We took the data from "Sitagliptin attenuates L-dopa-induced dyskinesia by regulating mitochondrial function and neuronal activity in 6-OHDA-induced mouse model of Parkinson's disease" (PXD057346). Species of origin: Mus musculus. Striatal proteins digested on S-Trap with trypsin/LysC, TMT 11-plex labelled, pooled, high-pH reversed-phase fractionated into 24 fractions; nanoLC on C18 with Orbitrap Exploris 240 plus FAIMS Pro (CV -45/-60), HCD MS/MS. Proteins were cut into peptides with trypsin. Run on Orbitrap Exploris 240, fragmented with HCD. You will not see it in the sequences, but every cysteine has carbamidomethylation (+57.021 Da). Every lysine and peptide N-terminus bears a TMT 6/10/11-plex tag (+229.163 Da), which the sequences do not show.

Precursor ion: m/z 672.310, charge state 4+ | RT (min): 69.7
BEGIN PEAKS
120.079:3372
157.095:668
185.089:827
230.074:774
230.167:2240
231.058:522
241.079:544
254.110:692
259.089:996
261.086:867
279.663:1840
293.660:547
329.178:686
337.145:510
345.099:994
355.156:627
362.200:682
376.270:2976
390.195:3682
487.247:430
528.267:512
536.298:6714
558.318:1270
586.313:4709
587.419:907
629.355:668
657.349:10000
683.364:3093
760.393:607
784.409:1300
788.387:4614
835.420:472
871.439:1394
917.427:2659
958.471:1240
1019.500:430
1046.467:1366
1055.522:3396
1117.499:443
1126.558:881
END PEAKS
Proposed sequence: CPVAMEEADDNVAPSSTFCK
P(correct): 0.99
Alternative assignments: none
Modified residues: only the fixed ones | Chemical formula: C107[13C]8H182N26[15N]2O39S3 | Calculated mass: 2685.2490 Da | Taxon: Mus musculus
Peak identities: 120.079 (Imm-F), 157.095 (PS-CO internal), 185.089 (PS internal), 230.074 (DN internal), 230.167 (intact tag), 231.058 (DD internal), 241.079 (EE-H2O internal), 259.089 (EE internal), 261.086 (ME internal), 345.099 (DDN internal), 362.200 (a1), 376.270 (y1), 390.195 (b1), 487.247 (b2), 528.267 (y7^2+), 536.298 (y2), 558.318 (a3), 586.313 (b3), 629.355 (a4), 657.349 (b4), 683.364 (y3), 760.393 (a5), 784.409 (y4), 788.387 (b5), 871.439 (y5), 917.427 (b6), 958.471 (y6), 1046.467 (b7), 1055.522 (y7), 1117.499 (b8), 1126.558 (y8)